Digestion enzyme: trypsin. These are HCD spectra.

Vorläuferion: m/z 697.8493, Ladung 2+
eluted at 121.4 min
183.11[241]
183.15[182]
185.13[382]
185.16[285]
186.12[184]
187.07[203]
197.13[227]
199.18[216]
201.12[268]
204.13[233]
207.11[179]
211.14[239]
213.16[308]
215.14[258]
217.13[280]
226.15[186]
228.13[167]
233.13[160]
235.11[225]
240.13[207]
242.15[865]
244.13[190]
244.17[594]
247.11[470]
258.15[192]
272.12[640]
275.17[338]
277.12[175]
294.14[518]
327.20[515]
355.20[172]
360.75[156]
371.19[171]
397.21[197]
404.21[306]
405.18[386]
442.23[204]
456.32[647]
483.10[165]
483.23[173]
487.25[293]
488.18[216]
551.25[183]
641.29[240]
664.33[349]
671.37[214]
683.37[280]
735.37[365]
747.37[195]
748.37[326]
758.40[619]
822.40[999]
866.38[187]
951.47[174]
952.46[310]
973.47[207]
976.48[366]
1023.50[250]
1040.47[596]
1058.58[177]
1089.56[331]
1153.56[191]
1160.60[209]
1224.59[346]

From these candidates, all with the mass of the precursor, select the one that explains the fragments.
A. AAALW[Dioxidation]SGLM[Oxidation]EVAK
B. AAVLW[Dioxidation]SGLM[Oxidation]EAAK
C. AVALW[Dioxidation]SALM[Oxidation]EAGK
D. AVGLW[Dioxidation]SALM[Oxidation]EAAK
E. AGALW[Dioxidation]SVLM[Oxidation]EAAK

C. The counts of b and y ions that match are 1 for A, 5 for B, 11 for C, 2 for D and 0 for E.

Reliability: 90%
What each peak is: y2 204.13, y3 275.17, y4 404.21, y5 551.25, y6 664.33, y7 735.37, y8 822.40, y9 1040.47, y10 1153.56, y11 1224.59, b3 242.15, y2-H2O 186.12, y3-NH3 258.15, y5-CH4SO 487.25, y7-CH4SO 671.37, y8-CH4SO 758.40, y9-CH4SO 976.48, y10-CH4SO 1089.56